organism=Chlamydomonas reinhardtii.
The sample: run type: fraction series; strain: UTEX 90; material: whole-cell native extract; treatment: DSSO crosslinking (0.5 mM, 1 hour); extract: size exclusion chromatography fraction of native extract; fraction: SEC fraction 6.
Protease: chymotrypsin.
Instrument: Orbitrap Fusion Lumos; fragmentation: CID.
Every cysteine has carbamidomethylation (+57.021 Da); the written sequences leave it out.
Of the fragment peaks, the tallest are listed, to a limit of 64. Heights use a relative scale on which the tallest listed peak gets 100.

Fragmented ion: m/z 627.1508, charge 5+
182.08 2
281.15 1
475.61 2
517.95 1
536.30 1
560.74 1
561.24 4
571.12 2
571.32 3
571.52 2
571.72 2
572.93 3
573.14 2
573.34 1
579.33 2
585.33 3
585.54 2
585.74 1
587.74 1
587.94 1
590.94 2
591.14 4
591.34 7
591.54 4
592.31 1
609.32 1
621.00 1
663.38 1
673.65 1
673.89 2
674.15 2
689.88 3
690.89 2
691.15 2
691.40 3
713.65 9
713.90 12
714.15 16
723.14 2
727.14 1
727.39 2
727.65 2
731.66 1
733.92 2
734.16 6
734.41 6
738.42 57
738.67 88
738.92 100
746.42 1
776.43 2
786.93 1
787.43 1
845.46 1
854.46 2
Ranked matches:
- IIGDRQTGKTAIAVDTILNQKGKGVICVY: 0.90
Molecular formula: C137H235N39O42S
Mass error: +0.1 ppm
Explained intensity: 5%
Taxon: Chlamydomonas reinhardtii
Precursor neutral mass: 3130.718 Da
Residues whose order the peaks leave open: I1-A11, I12-A13, D15-T16, L18-C27
Fragment matches: 689.88: y12^2, 585.33: b17^3, 571.32: b11^2, 182.08: y1, 475.61: b14^3, 854.46: y15^2, 746.42: y13^2, 663.38: b13^2, 281.15: y2, 845.46: y15-18^2